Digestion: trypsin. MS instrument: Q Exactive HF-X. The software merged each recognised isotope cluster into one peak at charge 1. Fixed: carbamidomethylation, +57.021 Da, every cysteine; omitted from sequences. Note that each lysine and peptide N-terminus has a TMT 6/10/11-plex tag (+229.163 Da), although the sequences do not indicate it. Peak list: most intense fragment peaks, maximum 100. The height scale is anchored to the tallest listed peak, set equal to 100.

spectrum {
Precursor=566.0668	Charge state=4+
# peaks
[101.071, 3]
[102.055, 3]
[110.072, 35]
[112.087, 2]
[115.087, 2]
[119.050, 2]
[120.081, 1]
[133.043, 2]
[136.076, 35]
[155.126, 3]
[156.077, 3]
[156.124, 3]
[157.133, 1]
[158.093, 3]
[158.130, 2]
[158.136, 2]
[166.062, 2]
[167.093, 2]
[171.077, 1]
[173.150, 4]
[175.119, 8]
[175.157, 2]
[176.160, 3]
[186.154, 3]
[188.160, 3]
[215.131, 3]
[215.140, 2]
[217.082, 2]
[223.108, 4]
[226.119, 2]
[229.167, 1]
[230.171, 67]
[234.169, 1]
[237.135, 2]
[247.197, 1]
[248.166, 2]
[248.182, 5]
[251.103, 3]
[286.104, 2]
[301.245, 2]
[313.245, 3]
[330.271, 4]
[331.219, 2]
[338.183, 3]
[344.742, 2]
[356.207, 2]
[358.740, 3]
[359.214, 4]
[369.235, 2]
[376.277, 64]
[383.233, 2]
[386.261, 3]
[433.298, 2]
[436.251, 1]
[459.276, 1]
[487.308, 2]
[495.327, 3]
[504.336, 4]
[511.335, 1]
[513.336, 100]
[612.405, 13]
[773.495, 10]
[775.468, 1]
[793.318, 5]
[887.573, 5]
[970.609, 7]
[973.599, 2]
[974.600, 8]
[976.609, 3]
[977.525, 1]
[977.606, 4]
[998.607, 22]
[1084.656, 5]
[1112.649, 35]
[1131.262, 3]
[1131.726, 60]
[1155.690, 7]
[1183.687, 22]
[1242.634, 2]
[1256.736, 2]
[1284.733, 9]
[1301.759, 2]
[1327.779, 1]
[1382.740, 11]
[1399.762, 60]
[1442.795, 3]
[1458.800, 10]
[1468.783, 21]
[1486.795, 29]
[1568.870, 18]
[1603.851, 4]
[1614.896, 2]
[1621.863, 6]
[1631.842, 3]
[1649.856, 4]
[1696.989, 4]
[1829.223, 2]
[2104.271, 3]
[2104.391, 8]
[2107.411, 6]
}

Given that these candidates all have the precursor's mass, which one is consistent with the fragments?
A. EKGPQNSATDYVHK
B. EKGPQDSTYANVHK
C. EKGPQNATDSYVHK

Option C: EKGPQNATDSYVHK.

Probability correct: 0.99
Ion assignments:
m/z 101.071: Imm-Q
m/z 102.055: Imm-E
m/z 110.072: Imm-H
m/z 136.076: Imm-Y
m/z 217.082: internal TD
m/z 223.108: internal SY-CO
m/z 226.119: internal PQ
m/z 230.171: intact tag
m/z 237.135: internal VH
m/z 251.103: internal SY
m/z 331.219: a1
m/z 358.740: b2++
m/z 359.214: b1
m/z 376.277: y1
m/z 495.327: y2-H2O
m/z 513.336: y2
m/z 612.405: y3
m/z 773.495: b3
m/z 775.468: y4
m/z 970.609: a5
m/z 977.525: y6
m/z 998.607: b5
m/z 1084.656: a6
m/z 1112.649: b6
m/z 1155.690: a7
m/z 1183.687: b7
m/z 1256.736: a8
m/z 1284.733: b8
m/z 1382.740: b9-NH3
m/z 1399.762: b9
m/z 1458.800: a10
m/z 1468.783: b10-H2O
m/z 1486.795: b10
m/z 1621.863: a11
m/z 1631.842: b11-H2O
m/z 1649.856: b11